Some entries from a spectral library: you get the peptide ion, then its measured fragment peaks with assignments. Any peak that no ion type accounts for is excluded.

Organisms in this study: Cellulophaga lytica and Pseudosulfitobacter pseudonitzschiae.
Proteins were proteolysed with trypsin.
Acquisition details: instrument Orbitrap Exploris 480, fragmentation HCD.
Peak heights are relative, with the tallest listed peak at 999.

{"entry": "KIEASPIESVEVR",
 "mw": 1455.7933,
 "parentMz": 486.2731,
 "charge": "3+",
 "peakList": [[102.055, 211, "E immonium"], [159.113, 80, "int(SV-CO)"], [175.119, 116, "y1"], [187.108, 37, "int(SV)"], [251.654, 38, "y4^2"], [257.162, 36, "y2-NH3"], [274.188, 280, "y2"], [304.675, 61, "b6-H2O^2"], [313.680, 80, "b6^2"], [340.188, 39, "int(PIE)"], [385.221, 38, "y3-H2O"], [403.231, 373, "y3"], [442.265, 47, "b4"], [464.760, 36, "y8^2"], [501.302, 53, "a5"], [502.299, 177, "y4"], [511.288, 420, "b5-H2O"], [529.299, 862, "b5"], [589.331, 793, "y5"], [608.342, 44, "b6-H2O"], [626.352, 225, "b6"], [700.364, 261, "y6-H2O"], [711.444, 60, "a7"], [718.374, 999, "y6"], [739.435, 276, "b7"], [831.459, 83, "y7"], [868.481, 60, "b8"], [937.507, 48, "b9-H2O"]]}
Certainty: confident

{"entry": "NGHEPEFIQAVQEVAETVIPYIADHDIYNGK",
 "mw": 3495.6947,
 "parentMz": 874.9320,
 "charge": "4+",
 "peakList": [[101.071, 127, "Q immonium"], [201.123, 80, "int(TV)"], [228.134, 69, "int(VQ)"], [258.109, 178, "int(QE)"], [302.135, 77, "int(AET)"], [312.155, 85, "int(ETV-H2O)"], [330.166, 76, "int(ETV)"], [357.177, 159, "int(VQE)"], [401.204, 164, "int(VAET)"], [406.173, 71, "b7^2"], [428.212, 73, "int(AVQE)"], [438.173, 169, "b4"], [462.715, 136, "b8^2"], [481.241, 71, "y4"], [526.744, 364, "b9^2"], [553.751, 99, "b10-NH3^2"], [562.263, 510, "b10^2"], [611.796, 113, "b11^2"], [664.268, 85, "b6"], [703.341, 554, "y12^2"], [740.348, 240, "b13^2"], [759.885, 193, "y13^2"], [811.338, 373, "b7"], [846.412, 110, "y7"], [859.941, 90, "y15^2"], [924.430, 397, "b8"], [959.982, 135, "y17^2"], [961.440, 87, "y8"], [1009.515, 86, "y18^2"], [1032.476, 153, "y9"], [1052.479, 173, "b9"], [1123.516, 263, "b10"], [1129.558, 84, "y20-NH3^2"], [1145.556, 69, "y10"], [1222.585, 227, "b11"], [1388.654, 84, "y12-NH3"], [1405.679, 999, "y12"], [1518.758, 110, "y13"]]}
Certainty: confident

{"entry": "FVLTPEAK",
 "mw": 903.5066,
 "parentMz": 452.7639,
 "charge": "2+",
 "peakList": [[120.081, 951, "F immonium"], [129.102, 393, "y1-H2O"], [130.086, 195, "y1-NH3"], [147.113, 279, "y1"], [218.150, 156, "y2"], [219.149, 999, "a2"], [247.144, 272, "b2"], [298.140, 101, "int(PEA)"], [444.246, 866, "y4"], [545.293, 334, "y5"], [658.378, 816, "y6"], [739.431, 109, "y7-H2O"], [757.442, 232, "y7"]]}
Certainty: confident

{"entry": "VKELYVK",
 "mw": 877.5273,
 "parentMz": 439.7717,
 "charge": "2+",
 "peakList": [[102.055, 111, "E immonium"], [129.102, 999, "y1-H2O"], [130.087, 108, "y1-NH3"], [136.076, 70, "Y immonium"], [147.113, 202, "y1"], [228.172, 58, "b2"], [246.181, 105, "y2"], [381.725, 108, "y6-NH3^2"], [390.237, 235, "y6^2"], [406.198, 82, "int(ELY)"], [409.248, 66, "y3"], [522.331, 86, "y4"], [633.360, 157, "b5"], [651.372, 545, "y5"], [779.469, 249, "y6"]]}
Certainty: confident